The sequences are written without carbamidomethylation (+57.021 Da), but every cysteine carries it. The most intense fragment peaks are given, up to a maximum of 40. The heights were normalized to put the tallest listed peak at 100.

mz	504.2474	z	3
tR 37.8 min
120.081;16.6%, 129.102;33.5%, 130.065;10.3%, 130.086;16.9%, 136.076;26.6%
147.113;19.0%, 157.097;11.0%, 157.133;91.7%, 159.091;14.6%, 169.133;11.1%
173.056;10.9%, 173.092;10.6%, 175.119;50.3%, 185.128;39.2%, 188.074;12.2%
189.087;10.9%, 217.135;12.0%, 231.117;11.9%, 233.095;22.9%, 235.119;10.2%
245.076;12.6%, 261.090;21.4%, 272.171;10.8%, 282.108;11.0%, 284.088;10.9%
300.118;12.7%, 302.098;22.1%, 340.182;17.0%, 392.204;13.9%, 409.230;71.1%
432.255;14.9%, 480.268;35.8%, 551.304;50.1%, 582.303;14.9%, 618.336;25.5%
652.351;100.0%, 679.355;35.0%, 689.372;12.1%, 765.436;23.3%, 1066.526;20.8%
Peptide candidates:
1. ALMEGDEITAAPHR | very strong, 99%
Mods: none
Intensity explained: 63%
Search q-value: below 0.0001
Protein match: Cilia- and flagella-associated protein 410 (Cfap410, Q8C6G1)
Species: Mus musculus
Order not shown by the fragments: A1-L2, M3-E4, G5-E7, P12-H13
Fragment matches: y1 175.119 | y3 409.230 | y4 480.268 | y5 551.304 | y6 652.351 | y7 765.436 | y10 1066.526 | b2 185.128 | y3-NH3 392.204 | a2 157.133 | internal GD 173.056 | internal TA 173.092 | internal ME-CO 233.095 | internal PH 235.119 | internal DE 245.076 | internal ME 261.090 | internal EGD-H2O 284.088 | internal EGD 302.098

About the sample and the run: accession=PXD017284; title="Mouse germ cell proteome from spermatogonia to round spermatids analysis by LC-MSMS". Sample source (organism): Mus musculus. Conditions of this sample: material: male germ cells; time: round spermatids; fraction: fraction 1. The protein sample was treated with trypsin for digestion. Setup: Q Exactive HF, HCD.